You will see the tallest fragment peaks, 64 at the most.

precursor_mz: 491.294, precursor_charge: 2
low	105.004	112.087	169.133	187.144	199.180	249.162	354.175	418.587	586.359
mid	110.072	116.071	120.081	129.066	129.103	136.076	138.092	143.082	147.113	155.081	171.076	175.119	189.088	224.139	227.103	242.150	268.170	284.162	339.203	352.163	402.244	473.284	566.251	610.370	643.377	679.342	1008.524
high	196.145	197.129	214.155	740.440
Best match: QLPGLAVQR, secure, 99%
Modifications: none | Molecular formula: C43H76N14O12 | Explained intensity: 49% | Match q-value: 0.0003 | Source protein: L-arabinose isomerase (araA, P94523) | Residues: 286-294 | Observed mass: 980.573 Da
Labelled peaks:
y1+ 175.119
y3+ 402.244
y4+ 473.284
y5+ 586.359
y6+ 643.377
y7+ 740.440
b2+ 242.150
b3+ 339.203
b2-H2O+ 224.139
a2+ 214.155
int PG 155.081
immonium R-NH3 112.087

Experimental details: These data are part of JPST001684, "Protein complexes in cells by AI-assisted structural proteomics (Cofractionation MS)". The sample derives from Bacillus subtilis subsp. subtilis str. 168. Sample details: strain: 168. Digestion: trypsin. Instrument of acquisition: Q Exactive.